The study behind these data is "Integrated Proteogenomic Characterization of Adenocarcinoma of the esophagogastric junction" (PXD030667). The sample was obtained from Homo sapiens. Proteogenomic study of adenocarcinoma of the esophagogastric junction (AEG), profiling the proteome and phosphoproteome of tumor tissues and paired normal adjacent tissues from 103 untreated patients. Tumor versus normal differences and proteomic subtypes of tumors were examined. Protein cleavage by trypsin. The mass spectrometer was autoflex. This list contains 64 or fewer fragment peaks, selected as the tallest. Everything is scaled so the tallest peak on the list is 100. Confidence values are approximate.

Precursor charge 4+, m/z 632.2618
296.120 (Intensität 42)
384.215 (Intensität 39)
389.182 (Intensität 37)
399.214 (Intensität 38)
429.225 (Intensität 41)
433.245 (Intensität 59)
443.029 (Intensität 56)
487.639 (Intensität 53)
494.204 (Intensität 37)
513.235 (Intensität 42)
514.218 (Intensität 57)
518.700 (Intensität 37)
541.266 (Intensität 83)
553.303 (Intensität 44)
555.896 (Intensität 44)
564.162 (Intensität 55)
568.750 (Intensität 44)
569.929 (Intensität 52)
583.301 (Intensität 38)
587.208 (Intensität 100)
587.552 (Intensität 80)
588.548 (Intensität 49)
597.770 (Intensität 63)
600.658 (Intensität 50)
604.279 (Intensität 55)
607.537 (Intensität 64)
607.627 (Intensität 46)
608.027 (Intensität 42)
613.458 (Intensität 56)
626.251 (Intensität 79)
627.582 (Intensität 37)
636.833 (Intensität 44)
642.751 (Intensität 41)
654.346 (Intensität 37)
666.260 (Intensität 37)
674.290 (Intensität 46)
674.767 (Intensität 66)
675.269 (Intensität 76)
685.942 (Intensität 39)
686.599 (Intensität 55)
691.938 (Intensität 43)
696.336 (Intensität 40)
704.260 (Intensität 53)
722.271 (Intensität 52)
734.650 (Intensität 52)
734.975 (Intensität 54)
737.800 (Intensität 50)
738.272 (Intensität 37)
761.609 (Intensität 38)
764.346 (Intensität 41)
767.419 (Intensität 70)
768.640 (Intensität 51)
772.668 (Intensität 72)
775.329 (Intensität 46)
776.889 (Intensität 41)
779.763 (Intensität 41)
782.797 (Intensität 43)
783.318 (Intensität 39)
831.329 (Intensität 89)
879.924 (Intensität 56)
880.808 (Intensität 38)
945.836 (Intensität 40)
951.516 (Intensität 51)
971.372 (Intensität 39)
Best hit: no peptide assigned
Observed mass: 2525.018 Da